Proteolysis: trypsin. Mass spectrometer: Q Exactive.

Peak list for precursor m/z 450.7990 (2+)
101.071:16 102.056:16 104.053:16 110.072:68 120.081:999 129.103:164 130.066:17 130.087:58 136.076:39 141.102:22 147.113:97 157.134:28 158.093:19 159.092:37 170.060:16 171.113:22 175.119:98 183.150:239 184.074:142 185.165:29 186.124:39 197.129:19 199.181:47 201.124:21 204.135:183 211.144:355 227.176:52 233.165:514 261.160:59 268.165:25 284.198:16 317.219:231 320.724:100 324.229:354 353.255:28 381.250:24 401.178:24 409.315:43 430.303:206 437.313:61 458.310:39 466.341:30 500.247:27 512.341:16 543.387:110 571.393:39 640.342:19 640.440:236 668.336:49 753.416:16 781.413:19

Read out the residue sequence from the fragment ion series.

The precursor ion at m/z 450.7990 carries charge 2+, so its neutral mass is 899.583 Da.

y series, reading in from the C-terminus, initial value water plus a proton (19.018):
y1 147.113: +128.095 = K
y2 204.135: +57.022 = G
y3 317.219: +113.084 = L/I
y4 430.303: +113.084 = L/I
y5 543.387: +113.084 = L/I
y6 640.440: +97.053 = P
Subtract the last y ion from the whole peptide (MH+): 260.15 = a gap that fits F + L/I (order open)

That gives [260.15]PLLLGK; these steps do not settle the rest. Leu and Ile weigh the same, so both are written L.

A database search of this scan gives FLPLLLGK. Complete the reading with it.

260.15 = FL (calculated 260.152)
The peptide's calculated mass is 899.584 Da.

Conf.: 0.99
Assignments: {"120.081": "imm F", "233.165": "a2", "211.144": "int(LP)", "324.229": "int(LPL)", "183.150": "int(LP-CO)", "640.440": "y6", "317.219": "y3", "430.303": "y4", "204.135": "y2", "129.103": "y1-H2O", "543.387": "y5", "320.724": "y6++", "147.113": "y1", "437.313": "int(LPLL)", "261.160": "b2", "130.087": "y1-NH3", "227.176": "int(LL)", "199.181": "int(LL-CO)", "186.124": "y2-H2O", "171.113": "int(LG)", "284.198": "int(LLG)"}